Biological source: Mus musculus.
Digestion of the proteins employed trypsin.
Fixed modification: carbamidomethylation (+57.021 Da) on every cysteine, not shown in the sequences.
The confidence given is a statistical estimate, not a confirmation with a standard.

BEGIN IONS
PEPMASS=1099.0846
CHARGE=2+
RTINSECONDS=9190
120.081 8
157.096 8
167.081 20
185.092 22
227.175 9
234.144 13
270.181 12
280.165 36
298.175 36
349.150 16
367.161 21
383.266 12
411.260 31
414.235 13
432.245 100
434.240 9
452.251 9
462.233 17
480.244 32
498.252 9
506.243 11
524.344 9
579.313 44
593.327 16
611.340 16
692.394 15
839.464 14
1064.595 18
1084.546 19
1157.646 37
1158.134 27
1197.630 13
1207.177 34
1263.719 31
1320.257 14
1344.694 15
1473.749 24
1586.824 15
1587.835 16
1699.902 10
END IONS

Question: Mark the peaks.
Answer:
ion	m/z
y(2)	234.144
y(4)	432.245
y(5)	579.313
y(6)	692.394
y(7)	839.464
y(9)	1084.546
y(10)	1197.630
y(11)	1344.694
y(12)	1473.749
y(13)	1586.824
y(14)	1699.902
b(5)	498.252
b(6)	611.340
y(4)-H2O	414.235
b(4)-H2O	367.161
b(5)-H2O	480.244
b(6)-H2O	593.327
internal PS-CO	157.096
internal PS-H2O	167.081
internal PS	185.092
internal IL	227.175
internal PSI-H2O	280.165
internal PSI	298.175
internal PSIL	411.260
internal FINM	506.243
internal PSILI	524.344
Imm-F	120.081
y(13) isotope	1587.835

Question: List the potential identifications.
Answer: EAPSILIEFINMFLFPTSK - very strong, 99%

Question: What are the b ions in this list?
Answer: b5 and b6.